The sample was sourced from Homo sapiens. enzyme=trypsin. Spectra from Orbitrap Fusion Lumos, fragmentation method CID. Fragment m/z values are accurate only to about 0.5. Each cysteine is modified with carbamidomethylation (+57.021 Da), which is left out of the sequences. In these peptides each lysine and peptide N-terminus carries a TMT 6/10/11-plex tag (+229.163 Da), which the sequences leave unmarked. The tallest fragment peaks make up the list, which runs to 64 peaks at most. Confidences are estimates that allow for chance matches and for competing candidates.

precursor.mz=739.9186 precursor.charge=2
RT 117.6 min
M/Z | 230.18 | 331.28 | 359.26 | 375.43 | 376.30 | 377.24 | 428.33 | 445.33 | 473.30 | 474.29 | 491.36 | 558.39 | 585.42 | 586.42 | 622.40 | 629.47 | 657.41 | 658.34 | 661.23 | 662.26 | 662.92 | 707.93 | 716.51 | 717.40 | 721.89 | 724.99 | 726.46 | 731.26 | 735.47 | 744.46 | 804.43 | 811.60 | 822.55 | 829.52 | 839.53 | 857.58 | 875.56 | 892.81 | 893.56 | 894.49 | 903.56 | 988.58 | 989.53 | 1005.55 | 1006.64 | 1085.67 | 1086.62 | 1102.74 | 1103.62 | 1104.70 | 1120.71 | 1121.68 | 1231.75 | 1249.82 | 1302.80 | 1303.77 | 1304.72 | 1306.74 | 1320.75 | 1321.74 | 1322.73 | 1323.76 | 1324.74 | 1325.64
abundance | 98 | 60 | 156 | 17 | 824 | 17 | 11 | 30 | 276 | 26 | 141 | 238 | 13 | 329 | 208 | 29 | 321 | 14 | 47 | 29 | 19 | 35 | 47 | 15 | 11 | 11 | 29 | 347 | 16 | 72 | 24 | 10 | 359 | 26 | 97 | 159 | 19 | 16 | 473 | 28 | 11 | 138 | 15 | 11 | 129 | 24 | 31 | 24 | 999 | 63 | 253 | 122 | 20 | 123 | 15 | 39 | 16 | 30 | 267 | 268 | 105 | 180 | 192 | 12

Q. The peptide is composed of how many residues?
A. 9 residues in total.

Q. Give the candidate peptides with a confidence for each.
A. ENIASLMDK, very high

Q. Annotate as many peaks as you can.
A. 376.30 -> y1; 491.36 -> y2; 622.40 -> y3; 822.55 -> y5; 893.56 -> y6; 1006.64 -> y7; 1120.71 -> y8; 359.26 -> b1; 473.30 -> b2; 586.42 -> b3; 657.41 -> b4; 744.46 -> b5; 857.58 -> b6; 988.58 -> b7; 1103.62 -> b8; 804.43 -> y5-H2O; 875.56 -> y6-H2O; 1102.74 -> y8-H2O; 726.46 -> b5-H2O; 839.53 -> b6-H2O; 1085.67 -> b8-H2O; 1086.62 -> b8-NH3; 331.28 -> a1; 445.33 -> a2; 558.39 -> a3; 629.47 -> a4; 716.51 -> a5; 829.52 -> a6; 731.26 -> p-H2O 2+; 377.24 -> y1 isotope; 658.34 -> b4 isotope; 894.49 -> y6 isotope; 1104.70 -> b8 isotope; 1121.68 -> y8 isotope

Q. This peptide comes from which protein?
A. Serine/threonine-protein kinase VRK1 (VRK1, Q99986), residues 280 to 288.

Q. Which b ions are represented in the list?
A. b1, b2, b3, b4, b5, b6, b7 and b8.